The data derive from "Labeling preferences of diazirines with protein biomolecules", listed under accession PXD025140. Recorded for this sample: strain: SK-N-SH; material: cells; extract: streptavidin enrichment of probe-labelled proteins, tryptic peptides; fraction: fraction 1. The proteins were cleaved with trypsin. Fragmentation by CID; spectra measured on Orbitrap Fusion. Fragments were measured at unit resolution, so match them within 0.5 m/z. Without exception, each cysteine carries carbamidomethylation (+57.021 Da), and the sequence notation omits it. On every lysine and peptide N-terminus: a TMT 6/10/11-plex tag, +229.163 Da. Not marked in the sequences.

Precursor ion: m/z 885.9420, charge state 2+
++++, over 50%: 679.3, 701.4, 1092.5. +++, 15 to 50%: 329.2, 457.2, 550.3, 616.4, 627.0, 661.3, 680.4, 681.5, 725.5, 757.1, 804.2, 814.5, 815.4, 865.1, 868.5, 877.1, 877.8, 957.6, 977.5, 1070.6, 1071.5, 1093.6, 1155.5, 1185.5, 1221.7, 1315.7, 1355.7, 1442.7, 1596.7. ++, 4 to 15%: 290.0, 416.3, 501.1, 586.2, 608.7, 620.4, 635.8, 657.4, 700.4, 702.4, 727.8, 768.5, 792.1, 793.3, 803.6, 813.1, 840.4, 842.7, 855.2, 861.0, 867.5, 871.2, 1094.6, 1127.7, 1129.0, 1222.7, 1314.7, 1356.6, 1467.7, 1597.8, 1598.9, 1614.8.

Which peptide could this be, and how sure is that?
- VQEDIYDEFVER (confidence 99%)

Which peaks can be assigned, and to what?
329.2 [b(1)+] | 457.2 [b(2)+] | 550.3 [y(4)+] | 586.2 [b(3)+] | 661.3 [y(5)-H2O+] | 679.3 [y(5)+] | 680.4 [y(5)+ isotope] | 701.4 [b(4)+] | 702.4 [b(4)+ isotope] | 814.5 [b(5)+] | 815.4 [b(5)+ isotope] | 877.1 [prec-H2O++] | 877.8 [prec-NH3++] | 957.6 [y(7)+] | 977.5 [b(6)+] | 1070.6 [y(8)+] | 1071.5 [y(8)+ isotope] | 1092.5 [b(7)+] | 1093.6 [b(7)+ isotope] | 1185.5 [y(9)+] | 1221.7 [b(8)+] | 1222.7 [b(8)+ isotope] | 1314.7 [y(10)+] | 1442.7 [y(11)+] | 1467.7 [b(10)+] | 1596.7 [b(11)+] | 1597.8 [b(11)+ isotope]

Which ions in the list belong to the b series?
b1, b2, b3, b4, b5, b6, b7, b8, b10 and b11.